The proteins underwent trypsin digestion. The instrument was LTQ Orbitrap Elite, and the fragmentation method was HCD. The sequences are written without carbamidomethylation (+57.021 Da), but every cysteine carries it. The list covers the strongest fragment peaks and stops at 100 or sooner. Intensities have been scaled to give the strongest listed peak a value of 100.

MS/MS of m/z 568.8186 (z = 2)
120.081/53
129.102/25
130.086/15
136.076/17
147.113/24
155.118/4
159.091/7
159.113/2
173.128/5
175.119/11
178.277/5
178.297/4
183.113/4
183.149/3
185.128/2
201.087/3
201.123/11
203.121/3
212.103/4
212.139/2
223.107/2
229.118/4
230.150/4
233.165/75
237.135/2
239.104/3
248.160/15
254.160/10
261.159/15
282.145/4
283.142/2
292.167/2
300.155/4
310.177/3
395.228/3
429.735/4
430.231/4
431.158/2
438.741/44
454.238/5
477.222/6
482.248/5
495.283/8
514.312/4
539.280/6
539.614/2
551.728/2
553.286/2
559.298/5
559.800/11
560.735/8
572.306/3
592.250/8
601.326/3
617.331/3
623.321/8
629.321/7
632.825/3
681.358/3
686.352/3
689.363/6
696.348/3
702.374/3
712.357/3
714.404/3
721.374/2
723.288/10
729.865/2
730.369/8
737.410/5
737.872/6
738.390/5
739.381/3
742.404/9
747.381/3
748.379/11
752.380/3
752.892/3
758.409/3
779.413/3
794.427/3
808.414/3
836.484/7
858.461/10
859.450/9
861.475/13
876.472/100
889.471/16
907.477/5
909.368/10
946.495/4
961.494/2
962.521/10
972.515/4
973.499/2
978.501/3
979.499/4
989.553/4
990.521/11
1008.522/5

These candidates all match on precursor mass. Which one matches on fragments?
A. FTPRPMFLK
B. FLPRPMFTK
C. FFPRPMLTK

Option B. Count the b and y ions that match: 5 for A, 13 for B and 6 for C.

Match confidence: 99%
What each peak is: 147.11 y1, 248.16 y2, 395.23 y3, 623.32 y5, 876.47 y7, 438.74 y7(2+), 989.55 y8, 495.28 y8(2+), 261.16 b2, 514.31 b4, 742.40 b6, 889.47 b7, 990.52 b8, 129.10 y1-18, 130.09 y1-17, 230.15 y2-18, 858.46 y7-18, 859.45 y7-17, 429.74 y7-18(2+), 430.23 y7-17(2+), 972.52 b8-18, 973.50 b8-17, 233.17 a2, 861.48 a7, 962.52 a8, 254.16 PR internal, 629.32 PRPMF internal, 730.37 PRPMFT internal, 120.08 Imm-F
Apparently also in the isolation window: QTWMDNMGR [z=2] - 175.12 y1, 477.22 y4, 592.25 y5, 723.29 y6, 909.37 y7